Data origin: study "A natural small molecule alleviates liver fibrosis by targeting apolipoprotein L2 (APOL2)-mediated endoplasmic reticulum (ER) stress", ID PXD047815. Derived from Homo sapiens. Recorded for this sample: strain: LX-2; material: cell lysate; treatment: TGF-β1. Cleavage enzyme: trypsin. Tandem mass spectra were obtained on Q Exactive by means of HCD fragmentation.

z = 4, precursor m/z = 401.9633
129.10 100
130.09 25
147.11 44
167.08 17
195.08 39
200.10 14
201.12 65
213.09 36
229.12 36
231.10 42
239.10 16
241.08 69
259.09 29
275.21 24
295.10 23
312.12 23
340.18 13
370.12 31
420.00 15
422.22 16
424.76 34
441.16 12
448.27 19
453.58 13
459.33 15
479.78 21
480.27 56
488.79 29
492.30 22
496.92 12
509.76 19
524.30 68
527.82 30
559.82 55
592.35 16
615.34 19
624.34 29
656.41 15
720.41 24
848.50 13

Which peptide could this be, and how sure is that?
VEEEAAQKNM(+15.99)ALKK
Confidence: very strong, 99%

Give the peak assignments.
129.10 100 y1-H2O
130.09 25 y1-NH3
147.11 44 y1
167.08 17 none
195.08 39 none
200.10 14 int(AQ)
201.12 65 a2
213.09 36 none
229.12 36 b2
231.10 42 int(EE-CO)
239.10 16 none
241.08 69 int(EE-H2O)
259.09 29 int(EE)
275.21 24 y2
295.10 23 none
312.12 23 none
340.18 13 none
370.12 31 none
420.00 15 none
422.22 16 none
424.76 34 y7²⁺
441.16 12 none
448.27 19 none
453.58 13 none
459.33 15 y4
479.78 21 none
480.27 56 y8-NH3²⁺
488.79 29 y8²⁺
492.30 22 y9-CH4SO²⁺
496.92 12 none
509.76 19 none
524.30 68 y9²⁺
527.82 30 y10-CH4SO²⁺
559.82 55 y10²⁺
592.35 16 y11-CH4SO²⁺
615.34 19 y11-H2O²⁺
624.34 29 y11²⁺
656.41 15 y6-CH4SO
720.41 24 y6
848.50 13 y7